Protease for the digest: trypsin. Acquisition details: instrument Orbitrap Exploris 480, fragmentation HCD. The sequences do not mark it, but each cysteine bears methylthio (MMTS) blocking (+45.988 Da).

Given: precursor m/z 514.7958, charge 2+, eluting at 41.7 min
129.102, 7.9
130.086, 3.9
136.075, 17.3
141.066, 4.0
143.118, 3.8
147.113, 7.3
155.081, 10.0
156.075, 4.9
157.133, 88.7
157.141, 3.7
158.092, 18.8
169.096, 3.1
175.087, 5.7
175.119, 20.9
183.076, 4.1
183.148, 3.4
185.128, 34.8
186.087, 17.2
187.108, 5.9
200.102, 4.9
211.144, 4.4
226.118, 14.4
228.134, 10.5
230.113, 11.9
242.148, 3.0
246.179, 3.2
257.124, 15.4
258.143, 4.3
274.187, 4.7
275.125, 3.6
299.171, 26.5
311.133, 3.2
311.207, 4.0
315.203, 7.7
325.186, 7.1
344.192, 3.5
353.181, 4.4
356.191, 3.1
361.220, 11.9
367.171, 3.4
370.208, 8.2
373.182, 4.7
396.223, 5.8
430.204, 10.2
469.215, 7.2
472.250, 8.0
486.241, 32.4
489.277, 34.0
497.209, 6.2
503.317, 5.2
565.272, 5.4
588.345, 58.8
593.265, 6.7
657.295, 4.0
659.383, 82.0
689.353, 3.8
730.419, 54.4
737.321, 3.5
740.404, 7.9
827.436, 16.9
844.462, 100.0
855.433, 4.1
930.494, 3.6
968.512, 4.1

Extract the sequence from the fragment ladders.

For the precursor at m/z 514.7958 in charge state 2+, the neutral mass is 1027.577 Da.

y ladder as read from the C-terminus, with water plus a proton (19.018) as the base:
y1 175.119: +156.101 = R
y2 274.187: +99.068 = V
y3 361.220: +87.033 = S
y4 489.277: +128.057 = Q
y5 588.345: +99.068 = V
y6 659.383: +71.038 = A
y7 730.419: +71.036 = A
y8 844.462: +114.043 = N
Interval from the last y ion to the full peptide (MH+): 184.12 = tentatively A + L/I, order unknown

b series | from N-terminus | start H+ (1.007):
b2 185.128: +184.121 = tentatively A + L/I, order unknown
b3 299.171: +114.043 = N
b4 370.208: +71.037 = A

So far the sequence reads (184.121 Da)NAAVQSVR, with masses in place of the unread parts.

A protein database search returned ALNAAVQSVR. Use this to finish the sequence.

The gap of 184.121 is AL, calculated 184.121.
Peptide mass: 1027.577 Da (calculated).

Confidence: 99%
Annotation: 844.462 [y8]; 157.133 [a2]; 659.383 [y6]; 588.345 [y5]; 730.419 [y7]; 185.128 [b2]; 489.277 [y4]; 299.171 [b3]; 175.119 [y1]; 158.092 [y1-NH3]; 186.087 [int(NA)]; 827.436 [y8-NH3]; 257.124 [int(NAA)]; 361.220 [y3]; 228.134 [int(LN)]; 370.208 [b4]; 472.250 [y4-NH3]; 187.108 [int(SV)]; 274.187 [y2]; 353.181 [b4-NH3]; 344.192 [y3-NH3]; 356.191 [int(NAAV)]; 169.096 [int(SV-H2O)]; 242.148 [int(AAV)]
Probably mixed in: RTDGYSGSDVSVAVK, 3+, precursor 514.26. Ions: 147.113 [y1]; 246.179 [y2]; 373.182 [b3]; 430.204 [b4]; 503.317 [y5]; 593.265 [b5]; 737.321 [b7]